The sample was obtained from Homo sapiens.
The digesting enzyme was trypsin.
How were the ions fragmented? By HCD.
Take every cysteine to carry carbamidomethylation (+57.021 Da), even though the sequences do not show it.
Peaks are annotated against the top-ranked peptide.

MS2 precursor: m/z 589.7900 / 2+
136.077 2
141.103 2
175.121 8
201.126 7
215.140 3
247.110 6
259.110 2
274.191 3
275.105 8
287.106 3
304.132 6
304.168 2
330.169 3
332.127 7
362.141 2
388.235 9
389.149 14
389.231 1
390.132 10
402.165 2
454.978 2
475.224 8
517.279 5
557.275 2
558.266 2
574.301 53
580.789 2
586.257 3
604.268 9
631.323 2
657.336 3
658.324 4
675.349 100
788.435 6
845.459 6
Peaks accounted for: 136.077 is Imm-Y; 175.121 is y1+; 215.140 is internal IT; 274.191 is y2+; 388.235 is y3+; 402.165 is internal TGEN; 517.279 is y4+; 557.275 is y5-NH3+; 574.301 is y5+; 657.336 is y6-H2O+; 658.324 is y6-NH3+; 675.349 is y6+; 788.435 is y7+; 845.459 is y8+
Assignment: [+42.0106]-QYGITGENVR (90%)
Modifications: acetylation on the N-terminus
Chemical formula: C50H79N15O18
Calculated mass: 1177.5728 Da
Error: -6.2 ppm
Intensity explained: 67%
Observed mass: 1177.565 Da